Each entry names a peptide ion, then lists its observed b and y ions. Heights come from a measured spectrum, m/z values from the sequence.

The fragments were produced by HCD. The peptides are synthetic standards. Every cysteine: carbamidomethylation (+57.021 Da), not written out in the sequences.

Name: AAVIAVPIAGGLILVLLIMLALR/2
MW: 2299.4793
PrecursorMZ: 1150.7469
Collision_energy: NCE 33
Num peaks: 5
143.081 234 b2
175.119 972 y1
242.150 230 b3
288.203 999 y2
525.340 987 b6

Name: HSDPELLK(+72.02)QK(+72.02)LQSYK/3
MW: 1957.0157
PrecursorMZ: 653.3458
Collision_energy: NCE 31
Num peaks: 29
147.113 620 y1
199.108 52 y3^2
225.098 201 b2
263.137 28 y4^2
283.614 58 b5^2
310.176 208 y2
340.125 646 b3
397.208 621 y3
419.737 24 y6^2
437.178 120 b4
496.756 64 b8^2
525.267 448 y4
566.221 641 b5
583.824 105 y8^2
638.351 649 y5
640.366 79 y9^2
660.843 148 b10^2
679.305 999 b6
717.385 14 b11^2
781.415 16 b12^2
792.389 830 b7
838.467 488 y6
992.505 112 b8
1120.563 118 b9
1166.642 312 y8
1279.726 41 y9
1320.679 17 b10
1392.810 42 y10
1433.763 49 b11

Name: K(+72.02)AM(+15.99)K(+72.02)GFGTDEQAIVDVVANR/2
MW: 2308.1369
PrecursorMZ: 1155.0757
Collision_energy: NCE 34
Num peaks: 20
175.119 539 y1
272.160 435 b2
289.162 202 y2
360.199 655 y3
419.196 802 b3
459.267 639 y4
558.336 999 y5
619.312 91 b4
673.363 598 y6
772.431 659 y7
823.402 85 b6
885.515 297 y8
956.552 247 y9
1084.611 206 y10
1213.654 396 y11
1328.680 303 y12
1429.728 140 y13
1486.750 594 y14
1633.818 187 y15
1690.839 248 y16

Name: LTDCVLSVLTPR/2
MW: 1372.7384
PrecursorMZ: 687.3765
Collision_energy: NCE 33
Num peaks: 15
175.119 999 y1
215.139 270 b2
272.172 204 y2
330.166 122 b3
373.219 132 y3
486.303 140 y4
490.197 49 b4
580.311 188 y10^2
585.372 169 y5
672.404 526 y6
785.488 948 y7
884.556 248 y8
1044.587 149 y9
1159.614 322 y10
1260.662 79 y11

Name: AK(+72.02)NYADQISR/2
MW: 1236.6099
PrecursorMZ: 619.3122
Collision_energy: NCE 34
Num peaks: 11
175.119 225 y1
262.151 100 y2
272.160 296 b2
386.203 115 b3
503.294 241 y4
549.267 42 b4
583.794 23 y9^2
618.321 292 y5
689.358 359 y6
852.421 342 y7
966.464 999 y8